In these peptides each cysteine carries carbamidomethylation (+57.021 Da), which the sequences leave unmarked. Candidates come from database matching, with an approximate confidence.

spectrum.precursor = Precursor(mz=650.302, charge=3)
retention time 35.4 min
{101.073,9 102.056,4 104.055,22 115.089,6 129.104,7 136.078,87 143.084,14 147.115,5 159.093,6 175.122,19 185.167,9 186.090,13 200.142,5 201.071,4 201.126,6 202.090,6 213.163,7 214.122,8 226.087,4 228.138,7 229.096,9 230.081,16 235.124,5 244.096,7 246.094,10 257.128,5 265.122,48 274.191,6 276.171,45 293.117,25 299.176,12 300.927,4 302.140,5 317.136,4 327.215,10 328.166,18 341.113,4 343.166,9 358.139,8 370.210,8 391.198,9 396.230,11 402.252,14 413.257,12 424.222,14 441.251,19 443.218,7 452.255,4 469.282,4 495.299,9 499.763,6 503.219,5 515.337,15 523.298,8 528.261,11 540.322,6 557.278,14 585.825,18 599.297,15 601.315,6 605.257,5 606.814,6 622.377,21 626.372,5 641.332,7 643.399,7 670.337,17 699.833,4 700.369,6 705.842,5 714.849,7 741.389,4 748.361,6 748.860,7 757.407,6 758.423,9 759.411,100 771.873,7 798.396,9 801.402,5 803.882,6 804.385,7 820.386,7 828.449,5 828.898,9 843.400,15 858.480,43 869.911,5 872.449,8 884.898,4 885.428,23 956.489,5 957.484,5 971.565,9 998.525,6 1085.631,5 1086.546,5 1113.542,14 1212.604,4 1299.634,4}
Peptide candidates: {"YENNESVDLSQAAHDTR": "99%"}
Chemical formula: C79H121N25O33
Theoretical neutral mass: 1947.8559 Da
Matched intensity: 38%
Bonds covered: 15 of 16
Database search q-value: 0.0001
Neutral mass: 1947.884 Da
Marked peaks: 175.122: y_1, 276.171: y_2, 391.198: y_3, 528.261: y_4, 599.297: y_5, 670.337: y_6, 798.396: y_7, 885.428: y_8, 443.218: y_8^2+, 998.525: y_9, 499.763: y_9^2+, 1113.542: y_10, 557.278: y_10^2+, 1212.604: y_11, 606.814: y_11^2+, 1299.634: y_12, 714.849: y_13^2+, 771.873: y_14^2+, 828.898: y_15^2+, 293.117: b_2, 705.842: y_13-18^2+, 820.386: y_15-17^2+, 884.898: y_16-17^2+, 265.122: a_2, 302.140: internal SVD, 358.139: internal ENN, 101.073: imm. Q, 102.056: imm. E, 136.078: imm. Y

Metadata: Sample conditions: material: bacterial cells; medium: meat simulation medium; time: exponential growth phase. The protein sample was treated with trypsin for digestion. Fragmentation: HCD; instrument: Q Exactive HF-X.